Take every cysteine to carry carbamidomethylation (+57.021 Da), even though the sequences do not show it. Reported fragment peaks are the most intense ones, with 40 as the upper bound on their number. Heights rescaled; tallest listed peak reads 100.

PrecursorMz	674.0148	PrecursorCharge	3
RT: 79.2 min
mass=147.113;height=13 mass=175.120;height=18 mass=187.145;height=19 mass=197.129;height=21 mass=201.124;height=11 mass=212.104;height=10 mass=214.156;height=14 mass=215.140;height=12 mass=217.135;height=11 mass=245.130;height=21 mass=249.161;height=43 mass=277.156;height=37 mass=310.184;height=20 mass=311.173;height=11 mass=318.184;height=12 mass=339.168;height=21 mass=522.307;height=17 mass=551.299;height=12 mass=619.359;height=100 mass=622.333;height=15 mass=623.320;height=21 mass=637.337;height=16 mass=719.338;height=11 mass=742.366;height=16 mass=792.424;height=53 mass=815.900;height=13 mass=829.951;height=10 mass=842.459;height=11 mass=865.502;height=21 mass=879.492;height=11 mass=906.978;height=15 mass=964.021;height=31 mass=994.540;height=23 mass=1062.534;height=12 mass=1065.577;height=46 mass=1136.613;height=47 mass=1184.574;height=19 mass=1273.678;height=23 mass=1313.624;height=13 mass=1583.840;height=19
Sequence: LYLFGLESAEQAHEWVK
Estimated confidence: probable, 90%
Close rivals: none
Chemical formula: C95H138N22O27
Theoretical neutral mass: 2019.0102 Da
Error: +6.1 ppm
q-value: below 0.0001
Protein match: Arf-GAP with Rho-GAP domain, ANK repeat and PH domain-containing protein 1 (ARAP1, Q96P48)
Position in protein: 827-843
Species: Homo sapiens
Precursor neutral mass: 2019.023 Da
What each peak is:
- 147.113: y1+
- 1184.574: y10+
- 1313.624: y11+
- 742.366: y13++
- 815.900: y14++
- 277.156: b2+
- 249.161: a2+
- 318.184: internal LFG

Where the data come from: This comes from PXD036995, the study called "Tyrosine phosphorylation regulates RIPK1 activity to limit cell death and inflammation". Source species: Homo sapiens. Cleavage enzyme: trypsin. Spectra were recorded on Orbitrap Fusion using HCD fragmentation.